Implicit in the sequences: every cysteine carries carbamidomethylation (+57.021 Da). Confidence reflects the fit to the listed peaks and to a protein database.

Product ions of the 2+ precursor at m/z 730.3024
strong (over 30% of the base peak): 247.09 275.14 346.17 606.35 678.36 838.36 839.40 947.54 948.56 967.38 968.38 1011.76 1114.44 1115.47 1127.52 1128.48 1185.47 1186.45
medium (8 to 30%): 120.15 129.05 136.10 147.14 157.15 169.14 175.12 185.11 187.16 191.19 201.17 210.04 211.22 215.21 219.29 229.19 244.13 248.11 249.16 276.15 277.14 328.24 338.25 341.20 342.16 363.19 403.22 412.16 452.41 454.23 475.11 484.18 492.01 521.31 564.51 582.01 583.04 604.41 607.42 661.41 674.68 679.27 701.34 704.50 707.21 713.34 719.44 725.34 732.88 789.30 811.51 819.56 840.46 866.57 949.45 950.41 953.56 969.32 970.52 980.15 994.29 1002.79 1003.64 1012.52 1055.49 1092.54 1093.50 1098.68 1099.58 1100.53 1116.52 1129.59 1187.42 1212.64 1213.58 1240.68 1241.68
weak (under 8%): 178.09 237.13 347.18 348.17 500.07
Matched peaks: none made
Best match: no confident match

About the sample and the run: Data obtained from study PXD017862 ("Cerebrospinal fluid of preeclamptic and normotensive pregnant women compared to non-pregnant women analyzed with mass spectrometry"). The sample analysed here came from Homo sapiens. Sample conditions: material: cerebrospinal fluid. The protease here was trypsin. Instrument and fragmentation method: Orbitrap Fusion Lumos, HCD. Expect fragment mass errors of up to 0.5 m/z.